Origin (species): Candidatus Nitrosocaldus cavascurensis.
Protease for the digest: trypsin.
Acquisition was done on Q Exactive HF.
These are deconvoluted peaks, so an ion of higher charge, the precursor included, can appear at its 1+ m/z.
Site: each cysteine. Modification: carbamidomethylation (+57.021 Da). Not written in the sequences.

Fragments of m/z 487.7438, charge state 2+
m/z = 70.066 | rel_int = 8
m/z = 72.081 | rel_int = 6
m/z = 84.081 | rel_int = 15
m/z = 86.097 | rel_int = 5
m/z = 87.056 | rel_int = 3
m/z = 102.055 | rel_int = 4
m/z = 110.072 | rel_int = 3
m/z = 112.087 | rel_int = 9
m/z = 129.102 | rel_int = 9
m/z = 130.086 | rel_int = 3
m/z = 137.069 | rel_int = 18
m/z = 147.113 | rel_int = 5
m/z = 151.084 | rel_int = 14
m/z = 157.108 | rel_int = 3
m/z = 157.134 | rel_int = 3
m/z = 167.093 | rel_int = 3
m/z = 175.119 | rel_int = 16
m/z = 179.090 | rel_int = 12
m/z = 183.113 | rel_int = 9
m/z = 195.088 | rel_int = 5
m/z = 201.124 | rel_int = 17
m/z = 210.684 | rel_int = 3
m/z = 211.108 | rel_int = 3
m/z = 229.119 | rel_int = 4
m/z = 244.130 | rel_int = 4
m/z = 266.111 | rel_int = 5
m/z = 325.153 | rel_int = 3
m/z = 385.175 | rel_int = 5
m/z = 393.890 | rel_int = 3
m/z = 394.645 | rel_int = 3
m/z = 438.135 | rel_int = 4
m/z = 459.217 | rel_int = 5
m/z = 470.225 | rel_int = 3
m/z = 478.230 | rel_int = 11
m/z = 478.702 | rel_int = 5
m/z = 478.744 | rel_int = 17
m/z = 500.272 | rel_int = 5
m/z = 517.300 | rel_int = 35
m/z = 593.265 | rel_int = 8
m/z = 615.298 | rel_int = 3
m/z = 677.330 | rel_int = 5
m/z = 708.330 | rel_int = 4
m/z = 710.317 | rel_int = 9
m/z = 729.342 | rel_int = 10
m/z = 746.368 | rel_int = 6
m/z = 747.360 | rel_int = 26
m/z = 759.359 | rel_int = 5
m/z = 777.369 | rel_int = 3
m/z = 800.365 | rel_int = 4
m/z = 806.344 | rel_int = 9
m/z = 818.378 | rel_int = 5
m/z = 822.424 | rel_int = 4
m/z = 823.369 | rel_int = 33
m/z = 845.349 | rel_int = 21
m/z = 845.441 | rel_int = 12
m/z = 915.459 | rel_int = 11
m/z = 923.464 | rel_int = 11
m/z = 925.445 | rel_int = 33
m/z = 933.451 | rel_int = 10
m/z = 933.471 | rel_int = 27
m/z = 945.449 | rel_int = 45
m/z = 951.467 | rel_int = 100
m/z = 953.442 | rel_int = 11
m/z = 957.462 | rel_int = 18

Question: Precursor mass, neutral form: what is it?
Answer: Using (m/z − 1.00728) × 2, the mass is 973.473 Da.

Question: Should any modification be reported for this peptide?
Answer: Modifications to report: none.

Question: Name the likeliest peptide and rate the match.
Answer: EVNDWRR
How sure: strong, 90%

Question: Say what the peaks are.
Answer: 175.119 y1 | 517.300 y3 | 746.368 y5 | 845.441 y6 | 229.119 b2 | 800.365 b6 | 157.108 y1-18 | 500.272 y3-17 | 615.298 y4-17 | 729.342 y5-17 | 211.108 b2-18 | 325.153 b3-18 | 102.055 a1 | 201.124 a2 | 478.744 p-18^2 | 72.081 imm. V | 87.056 imm. N | 112.087 imm. R-17